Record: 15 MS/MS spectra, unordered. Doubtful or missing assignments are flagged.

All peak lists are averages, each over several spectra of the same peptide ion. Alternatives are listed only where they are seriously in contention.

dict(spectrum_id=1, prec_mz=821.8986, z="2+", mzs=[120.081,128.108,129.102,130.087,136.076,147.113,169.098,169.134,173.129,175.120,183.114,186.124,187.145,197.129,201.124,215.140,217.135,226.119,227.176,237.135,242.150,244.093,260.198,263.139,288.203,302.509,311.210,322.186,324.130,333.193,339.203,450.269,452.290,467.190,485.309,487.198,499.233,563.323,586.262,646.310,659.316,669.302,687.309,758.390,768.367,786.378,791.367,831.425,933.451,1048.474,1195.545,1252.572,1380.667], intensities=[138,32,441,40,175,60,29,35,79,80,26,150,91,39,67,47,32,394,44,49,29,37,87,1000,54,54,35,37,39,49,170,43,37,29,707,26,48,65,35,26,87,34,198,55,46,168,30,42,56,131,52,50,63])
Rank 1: VTYGEHVFDFGKPF
Probability correct: 99%
Elemental formula: C80H107N17O21; Protein match: Lysine--tRNA ligase, heat inducible (lysU, P0A8N5)
Matched peaks:
120.08: Imm-F
136.08: Imm-Y
173.13: a2+
183.11: b2-H2O+
186.12: internal-GK
201.12: b2+
237.14: internal-HV
263.14: y2+
324.13: internal-GEH
333.19: internal-FGK
467.19: internal-FDFG
487.20: internal-YGEH
499.23: internal-HVFD
659.32: a6+
669.30: b6-H2O+
687.31: b6+
758.39: a7+
768.37: b7-H2O+
786.38: b7+
933.45: b8+
1048.47: b9+
1195.55: b10+
1252.57: b11+
1380.67: b12+

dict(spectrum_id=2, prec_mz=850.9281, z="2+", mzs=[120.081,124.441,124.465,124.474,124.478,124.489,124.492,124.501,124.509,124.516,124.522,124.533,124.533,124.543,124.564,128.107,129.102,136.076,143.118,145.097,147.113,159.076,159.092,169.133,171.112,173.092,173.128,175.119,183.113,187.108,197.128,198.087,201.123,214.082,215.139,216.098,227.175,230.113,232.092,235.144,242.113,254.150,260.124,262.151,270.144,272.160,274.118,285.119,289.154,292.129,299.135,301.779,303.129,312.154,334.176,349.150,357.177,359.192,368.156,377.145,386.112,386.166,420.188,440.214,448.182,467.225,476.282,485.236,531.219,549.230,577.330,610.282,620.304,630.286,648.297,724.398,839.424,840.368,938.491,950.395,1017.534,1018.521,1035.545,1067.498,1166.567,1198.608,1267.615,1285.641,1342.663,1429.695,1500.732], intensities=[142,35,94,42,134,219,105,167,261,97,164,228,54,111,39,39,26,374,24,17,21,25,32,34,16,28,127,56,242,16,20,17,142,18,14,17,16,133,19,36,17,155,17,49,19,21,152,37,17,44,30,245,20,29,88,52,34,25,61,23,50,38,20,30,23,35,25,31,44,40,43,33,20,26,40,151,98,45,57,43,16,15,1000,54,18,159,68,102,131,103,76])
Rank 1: VTASGSYPVDFTTLSR
Probability correct: 99%
Elemental formula: C75H117N19O26
Matched peaks:
120.08: Imm-F
136.08: Imm-Y
145.10: internal-TA-CO
159.08: internal-AS
169.13: internal-PV-CO
173.09: internal-TA
173.13: a2+
175.12: y1+
183.11: b2-H2O+
197.13: internal-PV
198.09: internal-ASG-H2O
201.12: b2+
214.08: internal-SGS-H2O
215.14: internal-TL
216.10: internal-ASG
232.09: internal-SGS
242.11: internal-TAS-H2O
254.15: b3-H2O+
260.12: internal-TAS
262.15: y2+
272.16: b3+
303.13: internal-ASGS
312.15: internal-PVD
359.19: b4+
476.28: y4+
485.24: b6-H2O+
577.33: y5+
648.30: b7-H2O+
724.40: y6+
839.42: y7+
938.49: y8+
1017.53: y9-H2O+
1018.52: y9-NH3+
1035.55: y9+
1198.61: y10+
1285.64: y11+
1342.66: y12+
1429.70: y13+
1500.73: y14+

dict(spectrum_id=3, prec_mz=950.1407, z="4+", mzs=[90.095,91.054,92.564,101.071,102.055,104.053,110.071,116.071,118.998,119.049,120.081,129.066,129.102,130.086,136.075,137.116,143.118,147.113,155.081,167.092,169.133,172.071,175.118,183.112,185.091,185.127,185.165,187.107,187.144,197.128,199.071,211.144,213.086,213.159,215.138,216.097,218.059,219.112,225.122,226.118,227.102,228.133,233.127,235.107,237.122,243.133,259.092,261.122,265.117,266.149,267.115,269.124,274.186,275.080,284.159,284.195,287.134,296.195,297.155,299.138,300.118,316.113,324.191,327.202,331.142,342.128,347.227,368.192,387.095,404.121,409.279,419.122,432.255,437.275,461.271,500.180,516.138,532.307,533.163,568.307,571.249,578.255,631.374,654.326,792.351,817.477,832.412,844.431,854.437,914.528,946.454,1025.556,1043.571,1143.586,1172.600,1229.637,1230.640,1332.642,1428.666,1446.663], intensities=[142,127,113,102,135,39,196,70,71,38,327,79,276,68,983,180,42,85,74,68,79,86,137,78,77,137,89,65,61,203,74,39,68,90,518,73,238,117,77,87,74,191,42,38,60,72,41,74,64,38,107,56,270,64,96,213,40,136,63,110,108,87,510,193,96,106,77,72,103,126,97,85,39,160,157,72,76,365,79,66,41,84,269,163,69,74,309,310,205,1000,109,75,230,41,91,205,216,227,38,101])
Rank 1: VDTC(+57.02)AAEFATDTAYMYSTYEEECEANPSTDREK
Probability correct: 60%
Matched peaks:
102.06: Imm-E
104.05: Imm-M
120.08: Imm-F
129.10: y1-H2O+
130.09: y1-NH3+
136.08: Imm-Y
147.11: y1+
187.11: a2+
432.26: y3+
832.41: y7+
946.45: y8+

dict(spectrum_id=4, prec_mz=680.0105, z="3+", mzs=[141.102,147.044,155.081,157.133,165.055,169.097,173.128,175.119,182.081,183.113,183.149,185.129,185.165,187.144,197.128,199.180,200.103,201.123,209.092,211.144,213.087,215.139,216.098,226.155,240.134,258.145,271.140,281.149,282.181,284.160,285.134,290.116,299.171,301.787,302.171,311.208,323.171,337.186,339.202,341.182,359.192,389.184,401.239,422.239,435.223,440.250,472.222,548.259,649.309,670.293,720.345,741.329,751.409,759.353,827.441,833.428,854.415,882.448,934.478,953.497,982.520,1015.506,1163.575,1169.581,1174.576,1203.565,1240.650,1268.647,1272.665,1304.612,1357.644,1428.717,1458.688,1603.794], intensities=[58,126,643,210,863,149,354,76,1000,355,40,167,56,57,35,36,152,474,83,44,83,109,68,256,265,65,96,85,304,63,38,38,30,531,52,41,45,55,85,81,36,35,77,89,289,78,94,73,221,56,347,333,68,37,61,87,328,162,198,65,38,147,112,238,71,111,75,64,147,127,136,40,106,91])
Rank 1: VTVTGMGMVMRPITEPGVY
Probability correct: 90%
Elemental formula: C89H148N22O26S3; Protein match: UDP-3-O-(3-hydroxymyristoyl)glucosamine N-acyltransferase (lpxD, P21645)
Matched peaks:
173.13: a2+
182.08: y1+
183.11: b2-H2O+
201.12: b2+
240.13: internal-VTG-H2O
258.15: internal-VTG
281.15: y2+
282.18: b3-H2O+
284.16: internal-TVT-H2O
290.12: internal-TGM
302.17: internal-TVT
359.19: internal-TVTG
389.18: internal-VTGM
401.24: b4+
435.22: y4+
440.25: b5-H2O+
759.35: b8-H2O+
1163.58: b11+
1603.79: b15+

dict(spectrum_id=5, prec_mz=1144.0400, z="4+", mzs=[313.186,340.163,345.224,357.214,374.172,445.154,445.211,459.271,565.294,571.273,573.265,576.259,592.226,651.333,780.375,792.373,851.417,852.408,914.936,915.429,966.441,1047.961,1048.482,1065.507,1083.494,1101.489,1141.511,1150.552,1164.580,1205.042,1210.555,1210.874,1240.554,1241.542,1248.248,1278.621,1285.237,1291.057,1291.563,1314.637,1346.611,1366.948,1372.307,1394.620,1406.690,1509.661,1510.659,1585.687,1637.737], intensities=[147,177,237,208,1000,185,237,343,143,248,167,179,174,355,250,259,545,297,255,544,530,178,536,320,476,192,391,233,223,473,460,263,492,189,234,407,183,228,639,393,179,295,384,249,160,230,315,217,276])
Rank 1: VSQKLM(+15.99)EIAQQQHAQQQTAGADASANNAKDDDVVDAEFEEVK
Probability correct: 90%
Elemental formula: C189H302N56O74S; Protein match: Chaperone protein DnaK (dnaK, P0A6Y8)
Matched peaks:
313.19: internal-IAQ
357.21: y3-H2O+
445.15: internal-DDDV
651.33: y5+
780.38: y6+
851.42: y7+
852.41: y7+ isotope
966.44: y8+
1047.96: y19++
1048.48: y9-NH3+
1065.51: y9+
1083.49: y20++
1164.58: y10+
1205.04: y23++
1240.55: y24++
1291.06: y25++
1291.56: y25++ isotope
1346.61: y26-NH3++
1394.62: y12+
1509.66: y13+
1510.66: y13+ isotope
1637.74: y14+

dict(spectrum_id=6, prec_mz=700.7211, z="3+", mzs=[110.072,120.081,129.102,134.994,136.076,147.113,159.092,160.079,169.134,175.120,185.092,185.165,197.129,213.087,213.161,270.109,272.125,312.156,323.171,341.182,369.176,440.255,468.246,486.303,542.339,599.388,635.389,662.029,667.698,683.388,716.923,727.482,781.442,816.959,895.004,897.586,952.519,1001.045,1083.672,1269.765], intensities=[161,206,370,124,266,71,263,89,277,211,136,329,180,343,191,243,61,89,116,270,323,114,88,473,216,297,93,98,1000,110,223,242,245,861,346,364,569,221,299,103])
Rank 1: VPDGVAEYSVWGLKLPTLR
Probability correct: 99%
Elemental formula: C98H154N24O27
Matched peaks:
136.08: Imm-Y
159.09: Imm-W
169.13: a2+
175.12: y1+
185.09: internal-PD-CO
197.13: b2+
213.09: internal-PD
270.11: internal-PDG
272.13: internal-DGV
312.16: b3+
341.18: a4+
369.18: b4+
440.26: a5+
468.25: b5+
486.30: y4+
542.34: y9++
599.39: y5+
635.39: y11++
667.70: y18+++
716.92: y12++
727.48: y6+
781.44: y13++
816.96: y14++
895.00: y16++
897.59: y8+
952.52: y17++
1001.05: y18++
1083.67: y9+
1269.77: y11+

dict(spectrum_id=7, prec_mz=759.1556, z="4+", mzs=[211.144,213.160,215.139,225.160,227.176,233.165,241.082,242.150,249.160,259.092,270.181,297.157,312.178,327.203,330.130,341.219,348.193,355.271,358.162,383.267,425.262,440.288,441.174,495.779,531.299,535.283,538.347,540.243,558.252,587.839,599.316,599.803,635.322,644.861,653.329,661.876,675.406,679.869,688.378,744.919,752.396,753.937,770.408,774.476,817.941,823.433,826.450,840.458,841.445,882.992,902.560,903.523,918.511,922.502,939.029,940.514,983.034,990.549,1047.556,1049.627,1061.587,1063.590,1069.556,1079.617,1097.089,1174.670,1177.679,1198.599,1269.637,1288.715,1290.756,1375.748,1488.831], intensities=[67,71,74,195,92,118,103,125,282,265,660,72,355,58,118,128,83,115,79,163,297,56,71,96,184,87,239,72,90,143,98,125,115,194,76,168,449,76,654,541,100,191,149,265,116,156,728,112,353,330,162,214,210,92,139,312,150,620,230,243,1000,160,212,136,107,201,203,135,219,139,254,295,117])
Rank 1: VAVIGGGN(+0.98)TAVEEALYLSNIASEVHLIHR
Probability correct: 99%
Elemental formula: C134H217N37O43; Protein match: Thioredoxin reductase (trxB, P0A9P4)
Matched peaks:
213.16: internal-VI
227.18: internal-LI
241.08: internal-EE-H2O
259.09: internal-EE
270.18: b3+
312.18: y2+
327.20: internal-VIGG
330.13: internal-EEA
341.22: internal-AVIG
348.19: internal-ALY
355.27: a4+
358.16: internal-VEE
383.27: b4+
425.26: y3+
440.29: b5+
495.78: y8++
531.30: y9++
538.35: y4+
587.84: y10++
644.86: y11++
675.41: y5+
679.87: y12-NH3++
688.38: y12++
744.92: y13++
752.40: b9-H2O+
770.41: b9+
774.48: y6+
817.94: y14-NH3++
823.43: b10-H2O+
826.45: y14++
841.45: b10+
882.99: y15++
903.52: y7+
918.51: y16++
922.50: b11-H2O+
940.51: b11+
983.03: y17++
990.55: y8+
1047.56: y18++
1061.59: y9+
1069.56: b12+
1097.09: y19++
1174.67: y10+
1198.60: b13+
1269.64: b14+
1288.72: y11+
1375.75: y12+
1488.83: y13+

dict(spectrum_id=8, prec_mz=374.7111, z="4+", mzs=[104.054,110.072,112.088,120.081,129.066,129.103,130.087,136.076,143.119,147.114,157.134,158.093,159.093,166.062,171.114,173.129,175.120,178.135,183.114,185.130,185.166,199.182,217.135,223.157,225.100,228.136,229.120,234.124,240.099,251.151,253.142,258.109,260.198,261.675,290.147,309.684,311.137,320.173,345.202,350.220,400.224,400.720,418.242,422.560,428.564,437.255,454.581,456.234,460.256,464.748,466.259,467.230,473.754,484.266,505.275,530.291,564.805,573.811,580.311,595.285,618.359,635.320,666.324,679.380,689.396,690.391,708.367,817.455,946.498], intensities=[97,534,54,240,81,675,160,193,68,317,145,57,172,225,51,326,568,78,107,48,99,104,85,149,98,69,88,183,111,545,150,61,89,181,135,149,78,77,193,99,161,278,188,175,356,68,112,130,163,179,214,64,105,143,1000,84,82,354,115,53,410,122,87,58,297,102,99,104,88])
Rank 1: VLHSLEQALSKDR
Probability correct: 99%
Elemental formula: C64H110N20O21; Protein match: Ribonuclease G (rng, P0A9J0)
Matched peaks:
110.07: Imm-H
112.09: Imm-R-NH3
157.13: internal-AL-CO
158.09: y1-NH3+
175.12: y1+
185.13: internal-AL
185.17: a2+
223.16: internal-LH-CO
225.10: internal-HS
240.10: internal-EQ-H2O
251.15: internal-LH
253.14: y4++
258.11: internal-EQ
290.15: y2+
309.68: y5++
345.20: y6++
350.22: b3+
400.22: internal-QALS
400.72: y7-NH3++
418.24: y3+
428.56: y11+++
437.26: b4+
464.75: y8-H2O++
466.26: y12+++
467.23: internal-HSLE
473.75: y8++
505.28: y4+
530.29: y9++
564.81: y10-H2O++
573.81: y10++
618.36: y5+
679.38: b6+
689.40: y6+
690.39: y6+ isotope
817.46: y7+
946.50: y8+

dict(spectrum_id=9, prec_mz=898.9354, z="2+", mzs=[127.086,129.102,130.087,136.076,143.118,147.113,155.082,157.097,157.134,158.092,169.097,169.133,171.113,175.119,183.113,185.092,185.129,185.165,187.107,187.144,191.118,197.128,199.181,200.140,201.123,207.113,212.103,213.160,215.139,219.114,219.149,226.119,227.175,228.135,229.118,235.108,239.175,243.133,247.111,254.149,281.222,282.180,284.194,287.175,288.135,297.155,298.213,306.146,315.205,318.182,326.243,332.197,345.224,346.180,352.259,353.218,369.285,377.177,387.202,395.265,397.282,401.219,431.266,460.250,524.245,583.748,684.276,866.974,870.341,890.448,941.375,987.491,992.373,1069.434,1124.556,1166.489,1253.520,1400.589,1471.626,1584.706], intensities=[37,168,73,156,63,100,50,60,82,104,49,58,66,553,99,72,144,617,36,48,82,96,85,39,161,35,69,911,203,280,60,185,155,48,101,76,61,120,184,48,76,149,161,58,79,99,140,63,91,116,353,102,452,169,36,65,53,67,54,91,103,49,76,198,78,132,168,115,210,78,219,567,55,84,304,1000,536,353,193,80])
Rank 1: VLLAFSPQAGEC(+57.02)FSDR
Probability correct: 99%
Elemental formula: C79H121N21O25S; Protein match: tRNA1(Val) (adenine(37)-N6)-methyltransferase (yfiC, P31825)
Matched peaks:
157.10: internal-SP-CO
157.13: internal-LA-CO
158.09: y1-NH3+
175.12: y1+
185.09: internal-SP
185.13: internal-LA
185.17: a2+
191.12: internal-AF-CO
199.18: internal-LL-CO
207.11: internal-FS-CO
213.16: b2+
219.11: internal-AF
226.12: internal-PQ
227.18: internal-LL
235.11: internal-FS
288.14: internal-AFS-H2O
297.16: internal-PQA
298.21: internal-LLA
306.15: internal-AFS
326.24: b3+
332.20: internal-LAF
369.29: a4+
377.18: y3+
397.28: b4+
524.25: y4+
583.75: y10++
684.28: y5+
870.34: y7+
941.38: y8+
1069.43: y9+
1166.49: y10+
1253.52: y11+
1400.59: y12+
1471.63: y13+
1584.71: y14+

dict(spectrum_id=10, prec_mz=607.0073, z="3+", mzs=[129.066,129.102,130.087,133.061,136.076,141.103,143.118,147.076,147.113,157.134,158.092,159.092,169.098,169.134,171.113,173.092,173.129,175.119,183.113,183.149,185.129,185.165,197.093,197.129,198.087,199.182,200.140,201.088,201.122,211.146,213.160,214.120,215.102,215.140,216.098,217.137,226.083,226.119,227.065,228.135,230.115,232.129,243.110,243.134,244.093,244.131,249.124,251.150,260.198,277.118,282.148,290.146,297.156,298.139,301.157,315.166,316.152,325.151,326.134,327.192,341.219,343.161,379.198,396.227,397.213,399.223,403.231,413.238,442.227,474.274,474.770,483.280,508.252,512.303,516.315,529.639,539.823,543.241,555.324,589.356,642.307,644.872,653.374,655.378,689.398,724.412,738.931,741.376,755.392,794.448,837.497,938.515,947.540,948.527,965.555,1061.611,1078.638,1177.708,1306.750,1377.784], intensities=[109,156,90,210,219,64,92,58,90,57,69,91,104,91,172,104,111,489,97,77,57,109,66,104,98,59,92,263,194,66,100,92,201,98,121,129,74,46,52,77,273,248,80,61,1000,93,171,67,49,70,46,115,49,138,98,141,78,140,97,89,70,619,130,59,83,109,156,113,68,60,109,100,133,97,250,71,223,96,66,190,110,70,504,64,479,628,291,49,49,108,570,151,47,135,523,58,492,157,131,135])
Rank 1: VN(+0.98)QVAEVLQLAHLLDR
Probability correct: 99%
Elemental formula: C80H135N23O25; Protein match: Maltose/maltodextrin import ATP-binding protein MalK (malK, P68187)
Matched peaks:
143.12: internal-VA-CO
157.13: internal-LA-CO
158.09: y1-NH3+
171.11: internal-VA
173.09: internal-AE-CO
175.12: y1+
185.13: internal-LA
185.17: internal-VL-CO
197.09: b2-H2O+
200.14: internal-QV-CO
201.09: internal-AE
213.16: internal-VL
215.10: b2+
216.10: internal-N(+0.98)Q-CO
228.14: internal-QV
244.09: internal-N(+0.98)Q
251.15: internal-HL
290.15: y2+
315.17: a3+
325.15: b3-H2O+
326.13: b3-NH3+
327.19: y5++
341.22: internal-VLQ
343.16: b3+
399.22: internal-VAEV
403.23: y3+
413.24: internal-AEVL
442.23: b4+
474.27: y8-H2O++
474.77: y8-NH3++
483.28: y8++
516.32: y4+
539.82: y9++
589.36: y10++
642.31: b6+
644.87: y11-H2O++
653.37: y5+
689.40: y12++
724.41: y6+
738.93: y13++
741.38: b7+
794.45: y14-NH3++
837.50: y7+
947.54: y8-H2O+
948.53: y8-NH3+
965.56: y8+
1061.61: y9-NH3+
1078.64: y9+
1177.71: y10+
1306.75: y11+
1377.78: y12+

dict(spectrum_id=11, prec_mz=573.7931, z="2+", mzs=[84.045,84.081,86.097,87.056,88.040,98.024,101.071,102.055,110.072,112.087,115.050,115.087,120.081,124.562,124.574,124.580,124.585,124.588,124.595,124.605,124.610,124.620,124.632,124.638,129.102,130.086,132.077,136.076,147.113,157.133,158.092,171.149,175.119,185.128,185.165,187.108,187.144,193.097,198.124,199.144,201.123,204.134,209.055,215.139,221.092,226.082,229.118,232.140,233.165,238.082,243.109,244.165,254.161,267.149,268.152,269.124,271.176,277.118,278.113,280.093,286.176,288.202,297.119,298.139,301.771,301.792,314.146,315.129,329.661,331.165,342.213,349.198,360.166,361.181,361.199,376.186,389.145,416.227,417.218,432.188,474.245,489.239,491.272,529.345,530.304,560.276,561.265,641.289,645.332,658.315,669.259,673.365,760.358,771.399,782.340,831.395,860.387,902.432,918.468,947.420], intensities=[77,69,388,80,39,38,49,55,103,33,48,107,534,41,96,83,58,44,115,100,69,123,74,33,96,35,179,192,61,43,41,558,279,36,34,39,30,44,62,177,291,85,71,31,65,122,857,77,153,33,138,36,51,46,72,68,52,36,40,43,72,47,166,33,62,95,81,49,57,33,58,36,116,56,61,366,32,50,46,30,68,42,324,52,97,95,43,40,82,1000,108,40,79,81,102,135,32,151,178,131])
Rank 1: VEFIPAEEGR
Probability correct: 99%
Elemental formula: C51H79N13O17; Protein match: Protein TraW (traW, P18472)
Matched peaks:
84.05: Imm-E-H2O
86.10: Imm-L/I
102.06: Imm-E
112.09: Imm-R-NH3
120.08: Imm-F
158.09: y1-NH3+
175.12: y1+
201.12: a2+
229.12: b2+
232.14: y2+
298.14: internal-PAE
329.66: y6++
361.18: y3+
376.19: b3+
561.27: y5+
641.29: y6-NH3+
658.32: y6+
771.40: y7+
918.47: y8+

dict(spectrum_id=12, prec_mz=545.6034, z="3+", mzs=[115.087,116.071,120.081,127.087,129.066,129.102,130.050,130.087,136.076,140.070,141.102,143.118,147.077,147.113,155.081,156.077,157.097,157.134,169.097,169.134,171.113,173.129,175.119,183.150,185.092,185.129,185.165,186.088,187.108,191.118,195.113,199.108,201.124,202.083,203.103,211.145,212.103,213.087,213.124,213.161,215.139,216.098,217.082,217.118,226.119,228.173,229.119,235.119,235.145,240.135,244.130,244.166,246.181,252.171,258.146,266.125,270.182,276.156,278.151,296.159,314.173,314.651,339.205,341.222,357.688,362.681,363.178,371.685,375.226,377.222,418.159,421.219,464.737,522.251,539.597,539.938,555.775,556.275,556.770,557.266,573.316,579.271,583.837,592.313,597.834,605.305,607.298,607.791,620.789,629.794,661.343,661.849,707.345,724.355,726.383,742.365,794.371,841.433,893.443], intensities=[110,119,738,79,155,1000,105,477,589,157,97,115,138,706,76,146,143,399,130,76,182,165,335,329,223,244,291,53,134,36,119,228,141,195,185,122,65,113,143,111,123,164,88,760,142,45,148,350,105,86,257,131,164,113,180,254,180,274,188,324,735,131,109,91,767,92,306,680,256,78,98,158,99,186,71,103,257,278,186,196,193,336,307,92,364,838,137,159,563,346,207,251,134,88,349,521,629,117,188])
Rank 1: VRFSDHVSDNTMVK
Probability correct: 99%
Elemental formula: C69H111N21O23S; Protein match: ATP-dependent RNA helicase HrpA (hrpA, P43329)
Matched peaks:
120.08: b2-NH3++
129.10: y1-H2O+
130.09: y1-NH3+
147.11: y1+
228.17: y2-H2O+
246.18: y2+
362.68: b6-H2O++
371.69: b6++
377.22: y3+
418.16: internal-SDNT
421.22: b7++
464.74: b8++
522.25: b9++
539.60: parent-H2O+++
539.94: parent-H2O+++ isotope
579.27: b10++
592.31: y5+
605.31: b5+
620.79: b11-H2O++
629.79: b11++
707.35: y6+
724.36: b6-H2O+
742.37: b6+
794.37: y7+
841.43: b7+
893.44: y8+

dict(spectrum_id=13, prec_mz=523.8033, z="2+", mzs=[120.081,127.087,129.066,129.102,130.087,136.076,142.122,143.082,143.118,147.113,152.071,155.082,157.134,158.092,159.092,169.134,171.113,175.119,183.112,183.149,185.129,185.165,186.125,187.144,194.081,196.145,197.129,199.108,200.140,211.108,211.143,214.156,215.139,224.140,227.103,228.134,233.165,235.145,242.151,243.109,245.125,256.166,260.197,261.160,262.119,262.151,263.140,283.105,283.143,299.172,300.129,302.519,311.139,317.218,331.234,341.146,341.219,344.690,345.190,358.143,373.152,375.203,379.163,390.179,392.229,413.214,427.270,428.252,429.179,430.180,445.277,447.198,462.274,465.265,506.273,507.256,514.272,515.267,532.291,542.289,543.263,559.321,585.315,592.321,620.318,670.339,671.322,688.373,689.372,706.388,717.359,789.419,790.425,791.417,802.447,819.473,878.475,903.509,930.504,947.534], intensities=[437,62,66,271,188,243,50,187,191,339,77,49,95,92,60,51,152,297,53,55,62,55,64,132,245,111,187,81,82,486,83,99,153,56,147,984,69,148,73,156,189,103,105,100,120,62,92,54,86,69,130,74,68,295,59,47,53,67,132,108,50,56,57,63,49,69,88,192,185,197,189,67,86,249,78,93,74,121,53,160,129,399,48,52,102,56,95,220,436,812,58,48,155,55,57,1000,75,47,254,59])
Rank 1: VQIFNQGLK
Probability correct: 99%
Elemental formula: C48H79N13O13; Protein match: Threonine--tRNA ligase (thrS, P0A8M3)
Matched peaks:
120.08: Imm-F
129.10: y1-H2O+
130.09: y1-NH3+
143.12: internal-GL-CO
147.11: y1+
171.11: internal-GL
200.14: a2+
211.11: b2-NH3+
214.16: internal-QI-CO
228.13: b2+
233.17: internal-IF-CO
242.15: internal-QI
243.11: internal-NQ
260.20: y2+
261.16: internal-IF
262.12: internal-FN
299.17: internal-QGL
300.13: internal-NQG
317.22: y3+
341.22: b3+
375.20: internal-IFN
390.18: internal-FNQ
413.21: internal-NQGL
427.27: y4-H2O+
428.25: y4-NH3+
445.28: y4+
447.20: internal-FNQG
542.29: y5-NH3+
559.32: y5+
706.39: y6+
802.45: y7-NH3+
819.47: y7+
930.50: y8-NH3+
947.53: y8+

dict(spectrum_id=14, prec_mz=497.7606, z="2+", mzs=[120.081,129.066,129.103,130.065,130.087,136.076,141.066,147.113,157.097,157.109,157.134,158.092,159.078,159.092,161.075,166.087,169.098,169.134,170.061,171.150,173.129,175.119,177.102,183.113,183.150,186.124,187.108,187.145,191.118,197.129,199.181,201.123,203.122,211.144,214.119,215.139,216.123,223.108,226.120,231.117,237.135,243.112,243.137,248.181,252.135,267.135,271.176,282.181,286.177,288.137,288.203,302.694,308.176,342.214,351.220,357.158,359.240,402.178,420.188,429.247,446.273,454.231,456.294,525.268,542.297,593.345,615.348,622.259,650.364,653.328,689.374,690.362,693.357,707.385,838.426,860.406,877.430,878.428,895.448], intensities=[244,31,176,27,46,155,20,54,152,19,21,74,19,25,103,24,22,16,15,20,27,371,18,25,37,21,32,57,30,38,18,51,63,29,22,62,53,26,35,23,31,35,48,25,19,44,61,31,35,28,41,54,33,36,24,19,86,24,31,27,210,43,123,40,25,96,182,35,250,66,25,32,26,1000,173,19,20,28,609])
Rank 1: VGMGGFSALR
Probability correct: 99%
Elemental formula: C43H71N13O12S
Matched peaks:
120.08: Imm-F
129.10: a2+
141.07: internal-SA-H2O
157.10: b2+
157.11: y1-H2O+
158.09: y1-NH3+
159.08: internal-SA
175.12: y1+
271.18: y2-NH3+
288.14: b3+
288.20: y2+
342.21: y3-NH3+
359.24: y3+
402.18: b5+
429.25: y4-NH3+
446.27: y4+
593.35: y5+
650.36: y6+
689.37: y7-H2O+
690.36: y7-NH3+
707.39: y7+
838.43: y8+
877.43: y9-H2O+
878.43: y9-NH3+
895.45: y9+

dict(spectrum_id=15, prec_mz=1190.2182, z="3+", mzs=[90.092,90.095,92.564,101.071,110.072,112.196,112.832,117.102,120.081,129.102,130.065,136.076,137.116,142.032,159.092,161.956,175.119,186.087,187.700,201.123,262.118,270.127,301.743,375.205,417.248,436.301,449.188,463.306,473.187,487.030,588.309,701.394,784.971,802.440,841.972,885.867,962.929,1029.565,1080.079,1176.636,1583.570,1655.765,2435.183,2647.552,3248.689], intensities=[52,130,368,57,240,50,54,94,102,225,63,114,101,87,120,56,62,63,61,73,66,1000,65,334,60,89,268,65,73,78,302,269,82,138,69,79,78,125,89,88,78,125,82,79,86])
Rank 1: VC(+57.02)GRVC(+57.02)PQDRLCEGSCTLNDEFGAVTIGNIER
Probability correct: 60%
Matched peaks:
101.07: Imm-Q
120.08: Imm-F
175.12: y1+
417.25: y3+
588.31: y5+
701.39: y6+
802.44: y7+
1029.57: y10+
1176.64: y11+

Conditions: The specimen is from Escherichia coli. MS2 fragmentation method: HCD.